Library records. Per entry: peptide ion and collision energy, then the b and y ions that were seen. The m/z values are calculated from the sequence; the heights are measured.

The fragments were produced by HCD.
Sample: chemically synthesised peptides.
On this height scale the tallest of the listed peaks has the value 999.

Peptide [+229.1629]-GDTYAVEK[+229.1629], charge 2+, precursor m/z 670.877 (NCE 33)
<peak mz="376.276" i="889"/> "y_1+"
<peak mz="402.219" i="999"/> "b_2+"
<peak mz="505.318" i="150"/> "y_2+"
<peak mz="604.387" i="230"/> "y_3+"
<peak mz="666.330" i="210"/> "b_4+"
<peak mz="675.424" i="460"/> "y_4+"
<peak mz="737.367" i="589"/> "b_5+"
<peak mz="836.435" i="490"/> "b_6+"
<peak mz="838.487" i="180"/> "y_5+"
<peak mz="939.535" i="819"/> "y_6+"
<peak mz="965.478" i="480"/> "b_7+"

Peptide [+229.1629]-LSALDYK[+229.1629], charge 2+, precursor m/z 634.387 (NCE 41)
<peak mz="343.254" i="649"/> "b_1+"
<peak mz="376.276" i="460"/> "y_1+"
<peak mz="384.229" i="40"/> "y_4++"
<peak mz="430.286" i="529"/> "b_2+"
<peak mz="501.323" i="450"/> "b_3+"
<peak mz="539.339" i="999"/> "y_2+"
<peak mz="614.407" i="170"/> "b_4+"
<peak mz="654.366" i="210"/> "y_3+"
<peak mz="729.434" i="599"/> "b_5+"
<peak mz="767.450" i="90"/> "y_4+"
<peak mz="838.487" i="80"/> "y_5+"
<peak mz="892.498" i="50"/> "b_6+"
<peak mz="925.519" i="180"/> "y_6+"

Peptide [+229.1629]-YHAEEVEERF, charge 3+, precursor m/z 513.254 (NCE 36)
<peak mz="166.086" i="40"/> "y_1+"
<peak mz="226.119" i="20"/> "y_3++"
<peak mz="265.650" i="959"/> "b_2++"
<peak mz="301.168" i="250"/> "b_3++"
<peak mz="322.187" i="140"/> "y_2+"
<peak mz="365.690" i="310"/> "b_4++"
<peak mz="393.234" i="819"/> "b_1+"
<peak mz="430.211" i="210"/> "b_5++"
<peak mz="451.230" i="340"/> "y_3+"
<peak mz="530.292" i="999"/> "b_2+"
<peak mz="580.273" i="390"/> "y_4+"
<peak mz="601.330" i="170"/> "b_3+"
<peak mz="679.341" i="380"/> "y_5+"
<peak mz="730.372" i="100"/> "b_4+"
<peak mz="808.384" i="390"/> "y_6+"
<peak mz="859.415" i="90"/> "b_5+"
<peak mz="937.426" i="270"/> "y_7+"
<peak mz="1008.463" i="130"/> "y_8+"

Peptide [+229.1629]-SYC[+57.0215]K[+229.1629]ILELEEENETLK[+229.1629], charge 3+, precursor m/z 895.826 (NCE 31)
<peak mz="317.202" i="100"/> "b_1+"
<peak mz="376.276" i="559"/> "y_1+"
<peak mz="480.266" i="60"/> "b_2+"
<peak mz="489.360" i="310"/> "y_2+"
<peak mz="499.281" i="160"/> "b_4++"
<peak mz="555.823" i="360"/> "b_5++"
<peak mz="590.407" i="509"/> "y_3+"
<peak mz="612.365" i="470"/> "b_6++"
<peak mz="640.296" i="30"/> "b_3+"
<peak mz="667.356" i="10"/> "y_9++"
<peak mz="676.886" i="999"/> "b_7++"
<peak mz="719.450" i="280"/> "y_4+"
<peak mz="733.428" i="529"/> "b_8++"
<peak mz="797.949" i="749"/> "b_9++"
<peak mz="833.493" i="420"/> "y_5+"
<peak mz="862.471" i="579"/> "b_10++"
<peak mz="926.992" i="529"/> "b_11++"
<peak mz="962.536" i="300"/> "y_6+"
<peak mz="984.013" i="270"/> "b_12++"
<peak mz="997.554" i="30"/> "b_4+"
<peak mz="1023.590" i="40"/> "y_13++"
<peak mz="1048.535" i="390"/> "b_13++"
<peak mz="1091.578" i="320"/> "y_7+"
<peak mz="1099.059" i="190"/> "b_14++"
<peak mz="1103.606" i="50"/> "y_14++"
<peak mz="1110.638" i="50"/> "b_5+"
<peak mz="1155.601" i="90"/> "b_15++"
<peak mz="1185.137" i="70"/> "y_15++"
<peak mz="1220.621" i="240"/> "y_8+"
<peak mz="1223.722" i="50"/> "b_6+"
<peak mz="1333.705" i="180"/> "y_9+"
<peak mz="1352.765" i="50"/> "b_7+"
<peak mz="1462.747" i="110"/> "y_10+"
<peak mz="1575.832" i="60"/> "y_11+"
<peak mz="1594.891" i="20"/> "b_9+"
<peak mz="1723.934" i="10"/> "b_10+"

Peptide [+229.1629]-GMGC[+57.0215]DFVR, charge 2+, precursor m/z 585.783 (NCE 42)
<peak mz="175.119" i="899"/> "y_1+"
<peak mz="274.187" i="90"/> "y_2+"
<peak mz="287.192" i="170"/> "b_1+"
<peak mz="418.232" i="170"/> "b_2+"
<peak mz="421.256" i="709"/> "y_3+"
<peak mz="475.254" i="160"/> "b_3+"
<peak mz="536.283" i="40"/> "y_4+"
<peak mz="635.284" i="110"/> "b_4+"
<peak mz="696.313" i="20"/> "y_5+"
<peak mz="750.311" i="999"/> "b_5+"
<peak mz="753.335" i="60"/> "y_6+"
<peak mz="884.375" i="30"/> "y_7+"
<peak mz="897.380" i="120"/> "b_6+"

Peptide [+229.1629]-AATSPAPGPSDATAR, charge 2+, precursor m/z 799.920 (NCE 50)
<peak mz="175.119" i="669"/> "y_1+"
<peak mz="246.156" i="120"/> "y_2+"
<peak mz="301.207" i="999"/> "b_1+"
<peak mz="347.204" i="60"/> "y_3+"
<peak mz="372.244" i="739"/> "b_2+"
<peak mz="418.241" i="629"/> "y_4+"
<peak mz="473.292" i="460"/> "b_3+"
<peak mz="560.324" i="450"/> "b_4+"
<peak mz="620.300" i="30"/> "y_6+"
<peak mz="657.377" i="20"/> "b_5+"
<peak mz="717.353" i="40"/> "y_7+"
<peak mz="728.414" i="140"/> "b_6+"
<peak mz="774.374" i="50"/> "y_8+"
<peak mz="871.427" i="90"/> "y_9+"
<peak mz="942.464" i="10"/> "y_10+"
<peak mz="1039.517" i="30"/> "y_11+"
<peak mz="1126.549" i="20"/> "y_12+"

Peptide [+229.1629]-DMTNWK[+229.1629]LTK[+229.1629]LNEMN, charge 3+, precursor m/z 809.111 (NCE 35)
<peak mz="133.061" i="176"/> "y_1+"
<peak mz="264.101" i="59"/> "y_2+"
<peak mz="345.197" i="999"/> "b_1+"
<peak mz="476.238" i="247"/> "b_2+"
<peak mz="577.285" i="223"/> "b_3+"
<peak mz="617.836" i="564"/> "b_6++"
<peak mz="674.378" i="200"/> "b_7++"
<peak mz="691.328" i="341"/> "b_4+"
<peak mz="724.902" i="212"/> "b_8++"
<peak mz="774.963" i="82"/> "y_9++"
<peak mz="877.408" i="165"/> "b_5+"
<peak mz="903.531" i="106"/> "b_9++"
<peak mz="977.529" i="117"/> "y_6+"
<peak mz="1041.068" i="106"/> "y_13++"
<peak mz="1078.576" i="259"/> "y_7+"
<peak mz="1191.661" i="176"/> "y_8+"
<peak mz="1234.665" i="117"/> "b_6+"

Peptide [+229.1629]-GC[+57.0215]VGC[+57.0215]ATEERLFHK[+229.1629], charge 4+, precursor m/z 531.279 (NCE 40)
<peak mz="257.171" i="290"/> "y_2++"
<peak mz="287.192" i="110"/> "b_1+"
<peak mz="376.276" i="999"/> "y_1+"
<peak mz="387.247" i="40"/> "y_4++"
<peak mz="447.222" i="779"/> "b_2+"
<peak mz="465.298" i="70"/> "y_5++"
<peak mz="513.335" i="430"/> "y_2+"
<peak mz="529.819" i="260"/> "y_6++"
<peak mz="546.291" i="220"/> "b_3+"
<peak mz="594.340" i="190"/> "y_7++"
<peak mz="603.312" i="410"/> "b_4+"
<peak mz="644.864" i="410"/> "y_8++"
<peak mz="660.403" i="110"/> "y_3+"
<peak mz="675.311" i="40"/> "b_10++"
<peak mz="680.383" i="400"/> "y_9++"
<peak mz="760.398" i="120"/> "y_10++"
<peak mz="763.343" i="120"/> "b_5+"
<peak mz="773.487" i="110"/> "y_4+"
<peak mz="788.909" i="100"/> "y_11++"

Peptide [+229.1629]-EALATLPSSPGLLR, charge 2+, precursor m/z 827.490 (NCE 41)
<peak mz="175.119" i="699"/> "y_1+"
<peak mz="288.203" i="70"/> "y_2+"
<peak mz="359.213" i="999"/> "b_1+"
<peak mz="401.287" i="50"/> "y_3+"
<peak mz="430.250" i="989"/> "b_2+"
<peak mz="458.309" i="20"/> "y_4+"
<peak mz="470.285" i="20"/> "y_9++"
<peak mz="543.334" i="619"/> "b_3+"
<peak mz="555.361" i="250"/> "y_5+"
<peak mz="614.371" i="549"/> "b_4+"
<peak mz="642.393" i="70"/> "y_6+"
<peak mz="715.419" i="539"/> "b_5+"
<peak mz="729.425" i="50"/> "y_7+"
<peak mz="826.478" i="310"/> "y_8+"
<peak mz="828.503" i="420"/> "b_6+"
<peak mz="939.562" i="80"/> "y_9+"
<peak mz="1040.610" i="100"/> "y_10+"
<peak mz="1111.647" i="110"/> "y_11+"
<peak mz="1224.731" i="30"/> "y_12+"
<peak mz="1295.768" i="30"/> "y_13+"

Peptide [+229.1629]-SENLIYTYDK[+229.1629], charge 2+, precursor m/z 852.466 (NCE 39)
<peak mz="317.202" i="190"/> "b_1+"
<peak mz="376.276" i="999"/> "y_1+"
<peak mz="446.245" i="310"/> "b_2+"
<peak mz="491.303" i="190"/> "y_2+"
<peak mz="560.288" i="659"/> "b_3+"
<peak mz="654.366" i="210"/> "y_3+"
<peak mz="673.372" i="799"/> "b_4+"
<peak mz="755.414" i="310"/> "y_4+"
<peak mz="786.456" i="549"/> "b_5+"
<peak mz="918.477" i="410"/> "y_5+"
<peak mz="949.519" i="210"/> "b_6+"
<peak mz="1031.561" i="160"/> "y_6+"
<peak mz="1050.567" i="100"/> "b_7+"
<peak mz="1144.645" i="50"/> "y_7+"
<peak mz="1258.688" i="60"/> "y_8+"
<peak mz="1328.657" i="100"/> "b_9+"